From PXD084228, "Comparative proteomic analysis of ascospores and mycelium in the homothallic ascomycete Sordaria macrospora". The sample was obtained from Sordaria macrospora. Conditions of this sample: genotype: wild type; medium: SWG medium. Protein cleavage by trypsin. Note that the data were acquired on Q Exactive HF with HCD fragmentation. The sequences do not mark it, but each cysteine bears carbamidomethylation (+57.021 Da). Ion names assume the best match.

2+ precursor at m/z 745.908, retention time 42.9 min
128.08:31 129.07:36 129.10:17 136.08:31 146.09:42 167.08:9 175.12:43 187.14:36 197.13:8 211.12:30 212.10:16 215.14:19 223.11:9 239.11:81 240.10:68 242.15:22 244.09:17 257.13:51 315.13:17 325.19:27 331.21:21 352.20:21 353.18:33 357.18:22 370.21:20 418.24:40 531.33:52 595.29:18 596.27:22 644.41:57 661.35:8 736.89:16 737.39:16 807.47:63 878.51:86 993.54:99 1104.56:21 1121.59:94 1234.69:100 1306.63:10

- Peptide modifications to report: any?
  None to report.

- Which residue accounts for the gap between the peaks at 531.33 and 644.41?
  The residue mass of leucine or isoleucine (L/I) is 113.08, which matches the gap of 113.08.

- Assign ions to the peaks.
  175.12 (y1 +R), 331.21 (y3 +GV), 418.24 (y4 +S), 531.33 (y5 +L), 644.41 (y6 +I), 807.47 (y7 +Y), 878.51 (y8 +A), 993.54 (y9 +D), 1121.59 (y10 +Q), 1234.69 (y11 +I), 257.13 (b2 +QQ), 370.21 (b3 +I), 1104.56 (y10-NH3), 239.11 (b2-H2O), 240.10 (b2-NH3), 352.20 (b3-H2O), 353.18 (b3-NH3), 595.29 (b5-H2O), 596.27 (b5-NH3), 736.89 (precursor-H2O 2+), 737.39 (precursor-NH3 2+), 242.15 (int QI), 244.09 (int QD), 315.13 (int QDA), 357.18 (int IQD), 136.08 (Imm-Y)

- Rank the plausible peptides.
  QQIQDAYILSGVR (confidence 99%)

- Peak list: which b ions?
  b2 and b3.

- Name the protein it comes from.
  acetyl-CoA C-acetyltransferase (SMACR_04779, A0A8S9A127), residues 33 to 45.

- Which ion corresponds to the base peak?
  Ion y11 is the peak at m/z 1234.69: the last 11 residues (IQDAYILSGVR), charge 1+.